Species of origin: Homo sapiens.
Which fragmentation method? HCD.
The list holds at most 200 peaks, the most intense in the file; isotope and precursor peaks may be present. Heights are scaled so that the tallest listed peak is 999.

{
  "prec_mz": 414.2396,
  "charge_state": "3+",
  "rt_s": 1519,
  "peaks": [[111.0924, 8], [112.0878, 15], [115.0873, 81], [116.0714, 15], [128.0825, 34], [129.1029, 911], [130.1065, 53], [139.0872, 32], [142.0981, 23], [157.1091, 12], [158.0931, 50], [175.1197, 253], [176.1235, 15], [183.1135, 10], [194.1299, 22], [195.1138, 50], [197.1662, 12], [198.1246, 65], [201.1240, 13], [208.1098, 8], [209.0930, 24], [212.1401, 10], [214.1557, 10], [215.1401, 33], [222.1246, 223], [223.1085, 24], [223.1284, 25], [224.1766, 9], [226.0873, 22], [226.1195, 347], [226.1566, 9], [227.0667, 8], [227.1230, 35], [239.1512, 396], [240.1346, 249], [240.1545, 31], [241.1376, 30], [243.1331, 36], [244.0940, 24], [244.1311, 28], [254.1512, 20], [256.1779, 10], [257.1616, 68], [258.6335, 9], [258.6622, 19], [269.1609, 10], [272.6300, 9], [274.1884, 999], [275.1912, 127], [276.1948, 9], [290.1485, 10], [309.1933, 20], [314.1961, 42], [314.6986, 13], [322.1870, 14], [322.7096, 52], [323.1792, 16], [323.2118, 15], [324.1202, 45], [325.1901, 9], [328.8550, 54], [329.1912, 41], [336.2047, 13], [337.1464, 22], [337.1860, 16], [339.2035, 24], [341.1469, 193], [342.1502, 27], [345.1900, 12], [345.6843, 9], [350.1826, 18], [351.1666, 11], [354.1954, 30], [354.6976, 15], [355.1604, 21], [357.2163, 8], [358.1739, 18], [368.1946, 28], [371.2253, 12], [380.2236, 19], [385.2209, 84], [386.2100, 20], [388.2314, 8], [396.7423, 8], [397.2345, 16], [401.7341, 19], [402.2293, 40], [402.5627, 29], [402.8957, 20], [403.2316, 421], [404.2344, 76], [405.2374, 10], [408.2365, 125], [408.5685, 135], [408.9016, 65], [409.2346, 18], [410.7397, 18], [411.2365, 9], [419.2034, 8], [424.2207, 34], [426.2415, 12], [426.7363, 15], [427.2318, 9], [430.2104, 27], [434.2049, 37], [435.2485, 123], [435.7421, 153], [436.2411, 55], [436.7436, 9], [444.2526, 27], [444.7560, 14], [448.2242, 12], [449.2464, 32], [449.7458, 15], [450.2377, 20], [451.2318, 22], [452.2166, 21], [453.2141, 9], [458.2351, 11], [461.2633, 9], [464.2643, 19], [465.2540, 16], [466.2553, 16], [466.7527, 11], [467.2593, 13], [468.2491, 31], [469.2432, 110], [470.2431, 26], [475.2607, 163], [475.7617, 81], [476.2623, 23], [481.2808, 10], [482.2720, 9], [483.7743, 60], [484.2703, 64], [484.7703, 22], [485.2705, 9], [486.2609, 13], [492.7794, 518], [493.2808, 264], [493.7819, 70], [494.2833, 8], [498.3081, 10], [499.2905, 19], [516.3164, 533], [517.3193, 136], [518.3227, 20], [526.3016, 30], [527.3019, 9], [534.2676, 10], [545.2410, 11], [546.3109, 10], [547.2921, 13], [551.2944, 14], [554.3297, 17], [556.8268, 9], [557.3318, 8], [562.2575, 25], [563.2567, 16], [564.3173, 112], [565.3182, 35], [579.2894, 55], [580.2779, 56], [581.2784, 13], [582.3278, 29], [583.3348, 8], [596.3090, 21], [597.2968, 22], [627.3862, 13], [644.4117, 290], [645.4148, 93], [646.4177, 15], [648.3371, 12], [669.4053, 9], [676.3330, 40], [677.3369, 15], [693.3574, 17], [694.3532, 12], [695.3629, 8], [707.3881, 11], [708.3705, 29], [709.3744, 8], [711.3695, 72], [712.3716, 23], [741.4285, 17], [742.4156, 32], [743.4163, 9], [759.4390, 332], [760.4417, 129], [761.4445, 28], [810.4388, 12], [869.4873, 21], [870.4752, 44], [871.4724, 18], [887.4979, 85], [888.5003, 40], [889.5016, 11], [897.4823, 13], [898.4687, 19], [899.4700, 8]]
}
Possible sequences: {"QKPQDKLEVR": "very strong, 99%"}
PTMs: none; From protein: Phospholipase B1, membrane-associated (PLB1, Q6P1J6); Location: 354-363; Protein's organism: Homo sapiens
Peak labels:
imm. R-NH3	112.0878
y1-H2O	157.1091
y1-NH3	158.0931
y1	175.1197
y1 M+1	176.1235
int. PQ-CO	198.1246
int. LE-CO	215.1401
int. PQ	226.1195
int. KP	226.1566
int. PQ M+1	227.1230
b2-H2O	239.1512
b2-NH3	240.1346
b2-H2O M+1	240.1545
b2-NH3 M+1	241.1376
int. LE	243.1331
int. QD	244.0940
int. DK	244.1311
y2-H2O	256.1779
b2	257.1616
y4²⁺	258.6622
y2	274.1884
y2 M+1	275.1912
y2 M+2	276.1948
b5-H2O²⁺	290.1485
y5-NH3²⁺	314.1961
y5-NH3²⁺ M+1	314.6986
y5²⁺	322.7096
y5²⁺ M+1	323.2118
y8³⁺	328.8550
y8³⁺ M+1	329.1912
b3-H2O	336.2047
b3-NH3	337.1860
int. PQD	341.1469
int. PQD M+1	342.1502
b6-H2O²⁺	354.1954
b6-H2O²⁺ M+1	354.6976
int. DKL	357.2163
y6²⁺	380.2236
y3-H2O	385.2209
y3	403.2316
y3 M+1	404.2344
y3 M+2	405.2374
precursor-H2O³⁺	408.2365
precursor-NH3³⁺	408.5685
precursor-NH3³⁺ M+1	408.9016
precursor-NH3³⁺ M+2	409.2346
b7-H2O²⁺	410.7397
y7-H2O²⁺	435.2485
y7-NH3²⁺	435.7421
y7-NH3²⁺ M+1	436.2411
y7-NH3²⁺ M+2	436.7436
y7²⁺	444.2526
y7²⁺ M+1	444.7560
b4-H2O	464.2643
int. KPQD	469.2432
int. KPQD M+1	470.2431
b8-H2O²⁺	475.2607
b8-H2O²⁺ M+1	475.7617
b8-H2O²⁺ M+2	476.2623
b4	482.2720
y8-H2O²⁺	483.7743
b8²⁺	484.2703
b8²⁺ M+1	484.7703
int. QDKL	485.2705
int. DKLE	486.2609
y8²⁺	492.7794
y8²⁺ M+1	493.2808
y8²⁺ M+2	493.7819
y8²⁺ M+3	494.2833
y4-H2O	498.3081
y4-NH3	499.2905
y4	516.3164
y4 M+1	517.3193
y4 M+2	518.3227
y9²⁺	556.8268
y9²⁺ M+1	557.3318
b5-H2O	579.2894
b5-NH3	580.2779
b5-NH3 M+1	581.2784
int. PQDKL	582.3278
int. PQDKL M+1	583.3348
b5	597.2968
y5-NH3	627.3862
y5	644.4117
y5 M+1	645.4148
y5 M+2	646.4177
b6-H2O	707.3881
b6-NH3	708.3705
b6-NH3 M+1	709.3744
int. PQDKLE	711.3695
int. PQDKLE M+1	712.3716
y6-H2O	741.4285
y6-NH3	742.4156
y6-NH3 M+1	743.4163
y6	759.4390
y6 M+1	760.4417
y6 M+2	761.4445
y7-H2O	869.4873
y7-NH3	870.4752
y7-NH3 M+1	871.4724
y7	887.4979
y7 M+1	888.5003
y7 M+2	889.5016